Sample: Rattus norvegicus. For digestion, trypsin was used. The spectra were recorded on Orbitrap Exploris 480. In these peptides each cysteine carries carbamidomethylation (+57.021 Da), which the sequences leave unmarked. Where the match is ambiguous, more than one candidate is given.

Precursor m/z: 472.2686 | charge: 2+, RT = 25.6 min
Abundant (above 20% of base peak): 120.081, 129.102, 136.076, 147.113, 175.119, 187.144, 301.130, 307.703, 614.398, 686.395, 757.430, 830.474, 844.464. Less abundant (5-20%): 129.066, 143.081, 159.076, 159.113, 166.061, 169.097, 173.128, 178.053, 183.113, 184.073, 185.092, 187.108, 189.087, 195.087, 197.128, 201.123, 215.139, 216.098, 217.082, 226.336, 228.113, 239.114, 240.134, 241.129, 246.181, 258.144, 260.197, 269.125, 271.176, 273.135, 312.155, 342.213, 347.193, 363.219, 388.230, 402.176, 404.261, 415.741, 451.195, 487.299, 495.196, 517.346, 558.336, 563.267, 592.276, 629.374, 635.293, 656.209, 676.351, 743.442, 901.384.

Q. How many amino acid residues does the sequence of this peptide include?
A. Length: 10 residues.

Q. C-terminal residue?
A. Arginine, symbol R.

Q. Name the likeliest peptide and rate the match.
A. VSAGAAVVNR
Confidence in the match: 0.99

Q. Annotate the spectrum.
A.
159.113 → a2
169.097 → b2-H2O
175.119 → y1
187.108 → b2
216.098 → int SAG
240.134 → b3-H2O
258.144 → b3
388.230 → y3
487.299 → y4
558.336 → y5
629.374 → y6
686.395 → y7
757.430 → y8
844.464 → y9

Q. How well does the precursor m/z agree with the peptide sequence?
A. With a calculated m/z of 472.2696, the error comes to -2.2 ppm.

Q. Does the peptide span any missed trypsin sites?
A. No site was missed.

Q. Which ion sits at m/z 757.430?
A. What appears at m/z 757.430 is y8, namely the last 8 residues (AGAAVVNR), charge 1+.

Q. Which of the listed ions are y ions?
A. y1, y3, y4, y5, y6, y7, y8 and y9.